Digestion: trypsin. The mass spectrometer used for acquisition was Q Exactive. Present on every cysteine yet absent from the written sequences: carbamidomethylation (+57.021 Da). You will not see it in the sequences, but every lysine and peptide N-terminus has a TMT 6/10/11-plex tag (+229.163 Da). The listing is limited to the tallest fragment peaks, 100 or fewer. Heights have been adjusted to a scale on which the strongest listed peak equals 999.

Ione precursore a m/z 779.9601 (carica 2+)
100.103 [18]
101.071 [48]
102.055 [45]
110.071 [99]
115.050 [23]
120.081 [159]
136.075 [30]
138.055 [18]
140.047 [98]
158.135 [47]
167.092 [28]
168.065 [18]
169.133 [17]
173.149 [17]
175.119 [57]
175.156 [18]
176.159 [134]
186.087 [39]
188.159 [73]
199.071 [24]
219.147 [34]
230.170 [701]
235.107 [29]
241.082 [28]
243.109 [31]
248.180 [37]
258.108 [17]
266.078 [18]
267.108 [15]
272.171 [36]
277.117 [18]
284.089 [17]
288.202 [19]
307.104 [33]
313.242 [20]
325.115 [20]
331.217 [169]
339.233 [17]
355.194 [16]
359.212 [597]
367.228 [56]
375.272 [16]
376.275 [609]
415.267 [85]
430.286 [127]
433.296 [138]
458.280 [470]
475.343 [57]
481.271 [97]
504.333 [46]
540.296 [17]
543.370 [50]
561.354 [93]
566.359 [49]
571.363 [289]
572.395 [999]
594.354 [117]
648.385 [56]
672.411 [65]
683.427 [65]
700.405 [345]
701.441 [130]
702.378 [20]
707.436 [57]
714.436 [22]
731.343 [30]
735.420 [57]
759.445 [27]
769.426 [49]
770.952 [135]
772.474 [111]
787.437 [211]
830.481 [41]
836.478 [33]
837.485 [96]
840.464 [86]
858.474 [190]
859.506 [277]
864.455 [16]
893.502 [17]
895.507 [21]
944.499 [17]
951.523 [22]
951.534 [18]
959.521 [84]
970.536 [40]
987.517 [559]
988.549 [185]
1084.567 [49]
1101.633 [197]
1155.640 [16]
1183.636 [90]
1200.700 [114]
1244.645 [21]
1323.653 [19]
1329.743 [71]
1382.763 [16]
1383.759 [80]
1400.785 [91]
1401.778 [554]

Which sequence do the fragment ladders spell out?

Neutral precursor mass: 1557.906 Da, from m/z 779.9601 at charge 2+.

y ladder from the C-terminus, baseline water + proton = 19.018:
y1 376.275: +357.257 = K(+229.16)
y2 475.343: +99.068 = V
y3 572.395: +97.052 = P
y4 701.441: +129.046 = E
y5 772.474: +71.033 = A
y6 859.506: +87.032 = S
y7 988.549: +129.043 = E
y8 1101.633: +113.084 = L/I
y9 1200.700: +99.067 = V
The gap from the last y ion to the whole peptide (MH+) is 358.21, which corresponds to E with the terminal +229.16

The b ladder begins at 1.007 (a proton) and is read from the N-terminus:
b1 359.212: +358.205 = E with the terminal +229.16
b2 458.280: +99.068 = V
b3 571.363: +113.083 = L/I
b4 700.405: +129.042 = E
b5 787.437: +87.032 = S
b6 858.474: +71.037 = A
b7 987.517: +129.043 = E
b8 1084.567: +97.050 = P
b9 1183.636: +99.069 = V
From: last b ion; to: whole peptide (MH+ - H2O); difference: 357.27 = K(+229.16)

Spectrum assigned to EVLESAEPVK (calc. 1557.902 Da). The masses do not tell L from I, so that choice is not read from the ladders.

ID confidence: almost certain
What each peak is: immonium E = 102.055; cleaved tag = 230.170; a1 = 331.217; b1 = 359.212; y1 = 376.275; a2 = 430.286; b2 = 458.280; y2 = 475.343; a3 = 543.370; b3 = 571.363; y3 = 572.395; a4 = 672.411; y4-H2O = 683.427; b4 = 700.405; y4 = 701.441; a5 = 759.445; b5-H2O = 769.426; precursor-H2O^2+ = 770.952; y5 = 772.474; b5 = 787.437; a6 = 830.481; b6-H2O = 840.464; b6 = 858.474; y6 = 859.506; a7 = 959.521; y7-H2O = 970.536; b7 = 987.517; y7 = 988.549; b8 = 1084.567; y8 = 1101.633; a9 = 1155.640; b9 = 1183.636; y9 = 1200.700